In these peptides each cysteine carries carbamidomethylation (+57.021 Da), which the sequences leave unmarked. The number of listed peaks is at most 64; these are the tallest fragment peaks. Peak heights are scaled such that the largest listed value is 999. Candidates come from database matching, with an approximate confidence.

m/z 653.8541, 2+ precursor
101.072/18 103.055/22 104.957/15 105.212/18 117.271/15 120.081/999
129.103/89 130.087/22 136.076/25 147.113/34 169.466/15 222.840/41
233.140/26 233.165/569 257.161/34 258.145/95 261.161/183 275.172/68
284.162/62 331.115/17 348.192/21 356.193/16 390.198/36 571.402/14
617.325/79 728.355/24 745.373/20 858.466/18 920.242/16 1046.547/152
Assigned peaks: 101.072 -> immonium Q | 120.081 -> immonium F | 129.103 -> y1-H2O | 130.087 -> y1-NH3 | 147.113 -> y1 | 233.165 -> a2 | 257.161 -> y2-H2O | 258.145 -> y2-NH3 | 261.161 -> b2 | 275.172 -> y2 | 348.192 -> b3 | 356.193 -> int(IQN) | 390.198 -> y3 | 617.325 -> y5 | 728.355 -> y6-NH3 | 858.466 -> y7 | 1046.547 -> y9
Rank 1: FLSTIQNLDQK
P(correct): 99%
Molecular formula: C58H95N15O19
Calculated mass: 1305.6929 Da
Precursor error: +0.6 ppm
Intensity explained: 89%
Backbone bonds with an ion: 7 of 10
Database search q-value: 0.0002
Protein match: RRM domain-containing protein (SMACR_00702, A0A8S8ZWS9)
Precursor neutral mass: 1305.694 Da
Residues whose order the peaks leave open: F1-L2, I5-Q6, N7-L8

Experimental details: Sample origin: Sordaria macrospora. Recorded for this sample: material: mycelium, biotin affinity-enriched proteins; medium: Biomalt maize medium. Protein digestion was performed with trypsin. Source instrument: Q Exactive HF. Peaks come from MaxQuant's processed lists, in which most multiply charged fragments are given as 1+.